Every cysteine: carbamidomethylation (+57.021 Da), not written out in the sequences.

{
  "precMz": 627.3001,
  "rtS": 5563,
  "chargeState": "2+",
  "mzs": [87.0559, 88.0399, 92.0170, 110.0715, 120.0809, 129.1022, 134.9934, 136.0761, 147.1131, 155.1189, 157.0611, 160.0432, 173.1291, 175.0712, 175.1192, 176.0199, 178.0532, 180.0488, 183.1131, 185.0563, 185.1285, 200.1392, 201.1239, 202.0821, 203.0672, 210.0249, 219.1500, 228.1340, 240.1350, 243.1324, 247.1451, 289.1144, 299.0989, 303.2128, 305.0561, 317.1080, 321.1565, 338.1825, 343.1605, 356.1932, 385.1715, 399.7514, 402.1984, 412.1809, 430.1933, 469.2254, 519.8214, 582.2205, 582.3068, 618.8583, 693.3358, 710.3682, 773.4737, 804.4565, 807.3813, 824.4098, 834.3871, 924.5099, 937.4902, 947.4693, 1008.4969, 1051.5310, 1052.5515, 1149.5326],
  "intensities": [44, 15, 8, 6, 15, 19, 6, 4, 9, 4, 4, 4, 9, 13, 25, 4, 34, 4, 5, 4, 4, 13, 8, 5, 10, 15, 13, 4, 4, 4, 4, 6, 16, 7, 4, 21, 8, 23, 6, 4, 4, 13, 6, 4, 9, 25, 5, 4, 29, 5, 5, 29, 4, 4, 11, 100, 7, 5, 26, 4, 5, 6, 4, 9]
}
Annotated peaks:
* 175.1192 = y1 +R
* 338.1825 = y2 +Y
* 469.2254 = y3 +M
* 582.3068 = y4 +L
* 710.3682 = y5 +Q
* 824.4098 = y6 +N
* 937.4902 = y7 +I
* 1051.5310 = y8 +N
* 203.0672 = b2 +DS
* 317.1080 = b3 +N
* 430.1933 = b4 +I
* 321.1565 = y2-NH3
* 693.3358 = y5-NH3
* 807.3813 = y6-NH3
* 185.0563 = b2-H2O
* 299.0989 = b3-H2O
* 412.1809 = b4-H2O
* 88.0399 = a1
* 175.0712 = a2
* 289.1144 = a3
* 402.1984 = a4
* 200.1392 = internal NI-CO
* 202.0821 = internal SN
* 228.1340 = internal NI
* 356.1932 = internal INQ
* 87.0559 = immonium N
* 136.0761 = immonium Y
Interpretation: DSNINQLMYR (prob. 99%)
Modifications: none; Elemental formula: C52H84N16O18S; Intensity explained: 63%; Neutral mass: 1252.586 Da; Order not fixed by the main ion series: D1-S2

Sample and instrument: The sample derives from Staphylococcus aureus. The sample: material: cytoplasmic proteins; method: label-free nanoLC-MS/MS. The digesting enzyme was trypsin.